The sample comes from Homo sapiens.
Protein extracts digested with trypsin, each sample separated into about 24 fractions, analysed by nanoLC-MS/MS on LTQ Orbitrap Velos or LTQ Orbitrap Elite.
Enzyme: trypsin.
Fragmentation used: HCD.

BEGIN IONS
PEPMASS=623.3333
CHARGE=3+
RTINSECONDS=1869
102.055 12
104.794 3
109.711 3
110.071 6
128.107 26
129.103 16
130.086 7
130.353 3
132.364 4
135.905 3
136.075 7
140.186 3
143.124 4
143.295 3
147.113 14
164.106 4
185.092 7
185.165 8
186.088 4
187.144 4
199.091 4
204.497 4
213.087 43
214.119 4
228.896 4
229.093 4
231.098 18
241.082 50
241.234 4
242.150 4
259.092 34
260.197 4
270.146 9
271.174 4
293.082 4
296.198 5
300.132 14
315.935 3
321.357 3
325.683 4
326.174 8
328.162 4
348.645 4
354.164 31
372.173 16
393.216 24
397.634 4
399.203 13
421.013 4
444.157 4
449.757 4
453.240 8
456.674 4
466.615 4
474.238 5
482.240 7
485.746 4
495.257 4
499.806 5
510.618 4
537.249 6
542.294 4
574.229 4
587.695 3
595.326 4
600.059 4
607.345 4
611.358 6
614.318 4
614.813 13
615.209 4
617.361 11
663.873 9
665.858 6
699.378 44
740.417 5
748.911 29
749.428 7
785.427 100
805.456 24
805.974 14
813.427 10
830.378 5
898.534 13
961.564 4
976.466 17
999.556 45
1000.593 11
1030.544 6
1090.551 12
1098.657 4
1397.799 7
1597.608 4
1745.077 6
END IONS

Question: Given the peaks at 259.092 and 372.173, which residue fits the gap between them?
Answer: Taking the difference yields 113.081, in agreement with leucine or isoleucine (L/I), residue mass 113.084.

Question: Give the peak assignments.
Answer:
mz,ion
147.113,y1+ +K
785.427,y7+
393.216,y7++
449.757,y8++ +L
999.556,y9+ +T
699.378,y13++
748.911,y14++ +V
805.456,y15++ +L
259.092,b2+ +[Acetyl]-SE
372.173,b3+ +L
129.103,y1-H2O+
130.086,y1-NH3+
241.082,b2-H2O+
354.164,b3-H2O+
453.240,b4-H2O+
102.055,a1+
231.098,a2+
186.088,internal AN
214.119,internal NV
229.093,internal NN
300.132,internal ANN
328.162,internal NNV

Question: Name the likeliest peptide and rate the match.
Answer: [Acetyl]-SELVANNVTLPAGEQRK
Posterior probability: 99%

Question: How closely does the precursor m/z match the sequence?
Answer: Expected m/z 623.3339; deviation -1.0 ppm.

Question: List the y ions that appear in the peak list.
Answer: y1, y7, y8, y9, y13, y14 and y15.

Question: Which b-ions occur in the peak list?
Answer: b2 and b3.

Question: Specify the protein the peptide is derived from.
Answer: Lamina-associated polypeptide 2, isoform alpha (TMPO, P42166), residues 18 to 34.